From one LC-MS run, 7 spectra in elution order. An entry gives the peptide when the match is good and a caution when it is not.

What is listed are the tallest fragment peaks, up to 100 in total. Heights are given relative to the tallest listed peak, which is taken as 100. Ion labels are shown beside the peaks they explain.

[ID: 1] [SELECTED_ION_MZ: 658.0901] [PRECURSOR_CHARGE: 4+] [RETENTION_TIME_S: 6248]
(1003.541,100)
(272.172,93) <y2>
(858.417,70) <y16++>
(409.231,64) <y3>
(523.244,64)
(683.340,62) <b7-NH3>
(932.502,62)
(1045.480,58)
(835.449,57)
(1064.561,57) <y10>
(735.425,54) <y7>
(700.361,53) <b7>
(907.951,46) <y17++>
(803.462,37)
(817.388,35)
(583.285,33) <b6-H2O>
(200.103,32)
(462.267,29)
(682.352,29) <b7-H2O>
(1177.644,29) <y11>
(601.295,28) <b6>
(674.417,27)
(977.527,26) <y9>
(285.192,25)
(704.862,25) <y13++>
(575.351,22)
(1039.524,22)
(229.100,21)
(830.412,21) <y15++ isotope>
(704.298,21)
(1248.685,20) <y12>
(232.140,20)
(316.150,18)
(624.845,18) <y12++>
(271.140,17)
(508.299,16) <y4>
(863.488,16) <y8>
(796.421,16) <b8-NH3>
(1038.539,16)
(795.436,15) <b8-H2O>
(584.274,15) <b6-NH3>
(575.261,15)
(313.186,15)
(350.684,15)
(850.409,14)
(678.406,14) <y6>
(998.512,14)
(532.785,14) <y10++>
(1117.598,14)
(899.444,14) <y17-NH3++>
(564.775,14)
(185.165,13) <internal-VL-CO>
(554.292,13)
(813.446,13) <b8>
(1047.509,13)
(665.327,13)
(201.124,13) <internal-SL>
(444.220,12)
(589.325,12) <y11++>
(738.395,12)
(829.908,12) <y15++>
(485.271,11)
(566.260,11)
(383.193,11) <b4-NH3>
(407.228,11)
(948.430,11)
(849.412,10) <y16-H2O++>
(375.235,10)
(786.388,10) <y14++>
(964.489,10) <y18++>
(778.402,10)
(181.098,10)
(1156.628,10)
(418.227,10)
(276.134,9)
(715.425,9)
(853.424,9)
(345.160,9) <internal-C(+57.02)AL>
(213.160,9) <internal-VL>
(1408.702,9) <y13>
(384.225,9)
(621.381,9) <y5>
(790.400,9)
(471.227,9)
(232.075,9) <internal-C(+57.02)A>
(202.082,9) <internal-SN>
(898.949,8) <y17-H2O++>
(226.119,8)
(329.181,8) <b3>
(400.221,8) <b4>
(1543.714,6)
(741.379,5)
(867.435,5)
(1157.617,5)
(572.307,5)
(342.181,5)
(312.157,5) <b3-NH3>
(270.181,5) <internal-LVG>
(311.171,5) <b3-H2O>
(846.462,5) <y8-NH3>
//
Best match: QSLASNVLVGSYC(+57.02)ALSNQGGLVHPR as its M+2 isotope, 0.99
PTMs: carbamidomethylation on C13

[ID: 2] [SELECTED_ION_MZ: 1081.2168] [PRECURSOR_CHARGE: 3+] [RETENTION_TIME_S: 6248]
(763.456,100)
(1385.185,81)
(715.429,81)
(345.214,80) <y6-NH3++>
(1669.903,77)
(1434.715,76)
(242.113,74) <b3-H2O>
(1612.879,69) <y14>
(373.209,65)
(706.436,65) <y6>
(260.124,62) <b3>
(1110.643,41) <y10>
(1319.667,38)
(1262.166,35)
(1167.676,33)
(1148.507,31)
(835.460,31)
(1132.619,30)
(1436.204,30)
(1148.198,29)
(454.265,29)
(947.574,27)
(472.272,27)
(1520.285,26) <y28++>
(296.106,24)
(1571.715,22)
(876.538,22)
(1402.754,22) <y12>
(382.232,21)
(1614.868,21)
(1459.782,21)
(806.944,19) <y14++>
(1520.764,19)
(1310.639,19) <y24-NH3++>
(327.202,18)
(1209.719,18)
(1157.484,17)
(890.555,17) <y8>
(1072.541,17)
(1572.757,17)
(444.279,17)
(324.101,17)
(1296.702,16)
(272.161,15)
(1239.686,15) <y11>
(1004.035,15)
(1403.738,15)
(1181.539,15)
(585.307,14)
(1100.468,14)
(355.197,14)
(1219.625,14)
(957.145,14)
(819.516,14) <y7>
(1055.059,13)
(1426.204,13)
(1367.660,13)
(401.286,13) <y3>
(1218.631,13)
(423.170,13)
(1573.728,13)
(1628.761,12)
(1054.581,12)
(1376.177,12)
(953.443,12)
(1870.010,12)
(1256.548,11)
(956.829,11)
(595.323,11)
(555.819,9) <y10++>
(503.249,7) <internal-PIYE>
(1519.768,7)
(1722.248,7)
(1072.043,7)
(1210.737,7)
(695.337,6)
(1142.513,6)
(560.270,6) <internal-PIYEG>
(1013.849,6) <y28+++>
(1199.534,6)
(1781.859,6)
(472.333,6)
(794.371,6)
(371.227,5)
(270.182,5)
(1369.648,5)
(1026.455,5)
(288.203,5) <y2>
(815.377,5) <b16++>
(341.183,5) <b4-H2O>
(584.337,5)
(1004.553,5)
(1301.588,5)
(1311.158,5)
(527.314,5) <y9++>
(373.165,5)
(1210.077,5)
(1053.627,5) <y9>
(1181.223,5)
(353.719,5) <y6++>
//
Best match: TTGVVFDSGDGVSH(+57.02)NVPIYEGYALPHAILR, 0.30

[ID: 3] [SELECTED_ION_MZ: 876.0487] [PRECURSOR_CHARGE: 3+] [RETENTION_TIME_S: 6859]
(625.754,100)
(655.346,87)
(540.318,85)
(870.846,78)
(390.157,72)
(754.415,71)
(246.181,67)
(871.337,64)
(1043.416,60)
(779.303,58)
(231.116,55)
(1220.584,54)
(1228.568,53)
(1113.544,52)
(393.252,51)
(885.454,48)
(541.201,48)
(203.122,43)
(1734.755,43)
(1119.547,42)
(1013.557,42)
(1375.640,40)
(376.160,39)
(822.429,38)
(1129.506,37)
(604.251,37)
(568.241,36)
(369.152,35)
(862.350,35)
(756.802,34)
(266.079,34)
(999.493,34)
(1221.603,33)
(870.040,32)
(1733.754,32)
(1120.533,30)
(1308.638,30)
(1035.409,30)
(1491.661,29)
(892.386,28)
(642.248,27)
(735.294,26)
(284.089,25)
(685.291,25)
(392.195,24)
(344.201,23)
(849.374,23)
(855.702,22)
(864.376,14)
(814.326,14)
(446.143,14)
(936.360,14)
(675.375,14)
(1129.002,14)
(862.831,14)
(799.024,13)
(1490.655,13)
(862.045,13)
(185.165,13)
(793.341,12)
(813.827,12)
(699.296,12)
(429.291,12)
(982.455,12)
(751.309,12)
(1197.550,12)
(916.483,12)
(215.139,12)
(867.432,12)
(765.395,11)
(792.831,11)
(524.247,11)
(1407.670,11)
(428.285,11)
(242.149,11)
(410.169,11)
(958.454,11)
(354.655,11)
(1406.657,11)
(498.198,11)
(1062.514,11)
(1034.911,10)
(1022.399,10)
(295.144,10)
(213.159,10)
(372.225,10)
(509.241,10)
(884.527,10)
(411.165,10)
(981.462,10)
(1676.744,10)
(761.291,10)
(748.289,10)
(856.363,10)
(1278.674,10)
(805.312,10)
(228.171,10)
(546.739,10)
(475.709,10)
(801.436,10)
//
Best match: none found

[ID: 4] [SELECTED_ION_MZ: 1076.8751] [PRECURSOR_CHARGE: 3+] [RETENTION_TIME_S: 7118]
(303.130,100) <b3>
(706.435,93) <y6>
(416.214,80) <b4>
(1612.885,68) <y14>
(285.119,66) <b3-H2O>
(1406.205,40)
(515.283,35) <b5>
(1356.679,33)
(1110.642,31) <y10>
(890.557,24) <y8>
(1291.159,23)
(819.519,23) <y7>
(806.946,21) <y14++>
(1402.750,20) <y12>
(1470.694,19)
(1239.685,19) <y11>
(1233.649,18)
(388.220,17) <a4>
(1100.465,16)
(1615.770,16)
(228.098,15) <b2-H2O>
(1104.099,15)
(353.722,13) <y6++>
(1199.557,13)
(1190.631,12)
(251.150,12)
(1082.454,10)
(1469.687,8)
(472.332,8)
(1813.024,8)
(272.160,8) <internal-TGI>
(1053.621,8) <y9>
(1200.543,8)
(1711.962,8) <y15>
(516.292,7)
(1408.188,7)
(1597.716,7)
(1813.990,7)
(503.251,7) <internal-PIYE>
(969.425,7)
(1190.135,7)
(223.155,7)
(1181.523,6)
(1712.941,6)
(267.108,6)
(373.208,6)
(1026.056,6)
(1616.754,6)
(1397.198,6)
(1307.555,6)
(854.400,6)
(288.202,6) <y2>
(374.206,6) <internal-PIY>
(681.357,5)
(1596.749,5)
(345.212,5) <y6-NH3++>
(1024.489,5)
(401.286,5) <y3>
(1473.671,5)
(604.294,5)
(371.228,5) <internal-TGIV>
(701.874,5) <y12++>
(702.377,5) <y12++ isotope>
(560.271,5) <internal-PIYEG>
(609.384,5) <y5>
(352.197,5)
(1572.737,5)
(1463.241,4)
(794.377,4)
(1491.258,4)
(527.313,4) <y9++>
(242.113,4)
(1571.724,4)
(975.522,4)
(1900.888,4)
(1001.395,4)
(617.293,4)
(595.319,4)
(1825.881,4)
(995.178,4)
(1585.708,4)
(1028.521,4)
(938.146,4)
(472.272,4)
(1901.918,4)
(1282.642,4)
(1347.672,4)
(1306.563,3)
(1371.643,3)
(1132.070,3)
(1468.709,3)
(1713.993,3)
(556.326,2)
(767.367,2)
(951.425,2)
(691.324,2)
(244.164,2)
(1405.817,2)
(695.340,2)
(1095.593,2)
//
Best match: (+43.01)-TTGIVM(+15.99)DSGDGVSHTVPIYEGYALPHAILR, 0.90
PTMs: carbamylation on the N-terminus and oxidation on M6

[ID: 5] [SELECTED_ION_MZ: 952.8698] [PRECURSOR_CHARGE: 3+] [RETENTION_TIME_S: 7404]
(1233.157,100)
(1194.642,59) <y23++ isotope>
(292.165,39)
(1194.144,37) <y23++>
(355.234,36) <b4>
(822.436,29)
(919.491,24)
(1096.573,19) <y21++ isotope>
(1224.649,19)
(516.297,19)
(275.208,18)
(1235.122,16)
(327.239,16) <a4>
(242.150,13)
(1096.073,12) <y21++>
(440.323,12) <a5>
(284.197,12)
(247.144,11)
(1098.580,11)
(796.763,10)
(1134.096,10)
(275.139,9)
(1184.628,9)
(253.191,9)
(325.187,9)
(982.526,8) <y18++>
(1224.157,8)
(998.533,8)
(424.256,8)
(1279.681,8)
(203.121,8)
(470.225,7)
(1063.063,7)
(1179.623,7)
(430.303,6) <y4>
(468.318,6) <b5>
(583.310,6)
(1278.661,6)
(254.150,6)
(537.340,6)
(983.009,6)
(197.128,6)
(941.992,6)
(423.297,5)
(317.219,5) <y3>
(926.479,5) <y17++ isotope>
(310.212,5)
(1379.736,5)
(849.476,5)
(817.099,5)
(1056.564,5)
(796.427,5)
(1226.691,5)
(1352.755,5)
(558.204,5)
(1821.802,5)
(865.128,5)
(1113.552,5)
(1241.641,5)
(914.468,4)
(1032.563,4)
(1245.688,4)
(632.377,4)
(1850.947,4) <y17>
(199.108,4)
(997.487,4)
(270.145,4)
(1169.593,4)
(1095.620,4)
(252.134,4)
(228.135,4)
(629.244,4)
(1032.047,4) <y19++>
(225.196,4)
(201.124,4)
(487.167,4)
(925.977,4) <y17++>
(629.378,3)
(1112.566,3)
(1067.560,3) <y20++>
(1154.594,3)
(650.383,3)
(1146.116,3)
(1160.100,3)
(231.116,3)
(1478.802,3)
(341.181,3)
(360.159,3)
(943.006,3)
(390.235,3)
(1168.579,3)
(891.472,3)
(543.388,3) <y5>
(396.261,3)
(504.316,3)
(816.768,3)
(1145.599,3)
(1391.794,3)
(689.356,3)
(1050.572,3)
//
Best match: IALGLPVGAVINC(+57.02)ADNTGGKNLYIIAVK as its M+2 isotope, 0.85
PTMs: carbamidomethylation on C13

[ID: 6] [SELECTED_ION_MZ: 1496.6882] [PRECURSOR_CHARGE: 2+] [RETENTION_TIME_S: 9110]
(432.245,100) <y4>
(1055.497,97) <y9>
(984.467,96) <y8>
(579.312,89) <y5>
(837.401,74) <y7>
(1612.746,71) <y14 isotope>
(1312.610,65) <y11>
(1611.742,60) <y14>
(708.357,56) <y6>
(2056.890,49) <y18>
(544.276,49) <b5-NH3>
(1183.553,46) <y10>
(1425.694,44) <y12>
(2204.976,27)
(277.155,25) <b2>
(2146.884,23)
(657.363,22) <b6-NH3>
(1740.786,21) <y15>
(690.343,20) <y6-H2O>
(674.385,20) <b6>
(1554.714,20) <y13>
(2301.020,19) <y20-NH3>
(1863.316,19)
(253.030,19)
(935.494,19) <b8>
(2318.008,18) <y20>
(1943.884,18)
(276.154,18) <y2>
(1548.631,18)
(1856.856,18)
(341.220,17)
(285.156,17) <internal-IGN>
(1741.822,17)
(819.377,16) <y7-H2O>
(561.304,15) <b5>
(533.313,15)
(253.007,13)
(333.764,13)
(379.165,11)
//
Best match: LYIGNLNFNSDEGEIEQAFEEFGVEK as its M+1 isotope, 0.80; LYIGNLNFN(+0.98)SDEGEIEQAFEEFGVEK, 0.05

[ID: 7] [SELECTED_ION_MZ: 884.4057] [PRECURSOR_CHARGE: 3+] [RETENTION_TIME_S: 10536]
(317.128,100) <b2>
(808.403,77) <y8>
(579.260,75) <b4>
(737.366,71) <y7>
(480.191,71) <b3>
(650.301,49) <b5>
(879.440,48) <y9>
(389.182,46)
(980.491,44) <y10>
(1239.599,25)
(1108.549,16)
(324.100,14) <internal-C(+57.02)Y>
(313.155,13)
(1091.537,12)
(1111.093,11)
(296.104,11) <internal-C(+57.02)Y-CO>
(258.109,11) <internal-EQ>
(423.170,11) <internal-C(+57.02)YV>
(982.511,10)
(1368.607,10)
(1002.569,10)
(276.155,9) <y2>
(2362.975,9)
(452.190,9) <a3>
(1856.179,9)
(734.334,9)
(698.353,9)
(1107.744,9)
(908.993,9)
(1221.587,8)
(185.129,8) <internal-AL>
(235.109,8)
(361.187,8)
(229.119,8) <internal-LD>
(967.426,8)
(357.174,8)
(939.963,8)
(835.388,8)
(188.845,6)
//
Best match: (+43.01)-LC(+57.02)YVALDFEQEMETAASSSSLEK, 0.40

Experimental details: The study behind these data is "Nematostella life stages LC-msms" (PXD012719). In terms of species, the sample is from Nematostella vectensis. Cleaved with trypsin. Peptides were fragmented with HCD and the spectra were recorded on Q Exactive.